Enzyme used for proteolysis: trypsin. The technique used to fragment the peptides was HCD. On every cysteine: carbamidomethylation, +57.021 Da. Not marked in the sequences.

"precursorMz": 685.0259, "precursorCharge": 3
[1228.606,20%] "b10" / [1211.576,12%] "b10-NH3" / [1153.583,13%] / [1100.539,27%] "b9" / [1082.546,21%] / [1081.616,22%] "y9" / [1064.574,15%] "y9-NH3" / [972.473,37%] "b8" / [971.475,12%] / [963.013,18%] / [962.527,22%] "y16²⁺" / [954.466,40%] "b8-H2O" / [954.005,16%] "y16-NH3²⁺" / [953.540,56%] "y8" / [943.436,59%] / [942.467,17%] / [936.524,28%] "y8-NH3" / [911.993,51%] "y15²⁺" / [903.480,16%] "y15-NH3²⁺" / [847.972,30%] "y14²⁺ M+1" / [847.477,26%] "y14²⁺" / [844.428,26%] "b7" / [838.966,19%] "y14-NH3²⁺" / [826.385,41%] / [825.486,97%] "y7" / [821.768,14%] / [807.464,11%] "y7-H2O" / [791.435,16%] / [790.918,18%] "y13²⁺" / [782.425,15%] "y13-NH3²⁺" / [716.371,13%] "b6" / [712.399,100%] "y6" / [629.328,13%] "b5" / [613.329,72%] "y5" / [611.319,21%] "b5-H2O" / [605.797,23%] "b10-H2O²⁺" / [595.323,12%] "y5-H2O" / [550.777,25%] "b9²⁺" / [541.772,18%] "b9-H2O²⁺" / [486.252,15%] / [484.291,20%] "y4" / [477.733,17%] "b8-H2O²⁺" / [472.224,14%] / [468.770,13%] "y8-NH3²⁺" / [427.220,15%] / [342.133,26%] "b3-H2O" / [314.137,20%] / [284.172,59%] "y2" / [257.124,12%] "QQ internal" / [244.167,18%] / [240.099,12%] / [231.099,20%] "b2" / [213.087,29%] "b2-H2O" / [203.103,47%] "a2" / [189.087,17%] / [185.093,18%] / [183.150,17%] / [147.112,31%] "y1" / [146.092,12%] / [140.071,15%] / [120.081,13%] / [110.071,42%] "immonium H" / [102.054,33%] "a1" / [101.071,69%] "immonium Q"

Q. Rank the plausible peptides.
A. ETEIRSQQQQLVESLHK
Chance of being right: 99%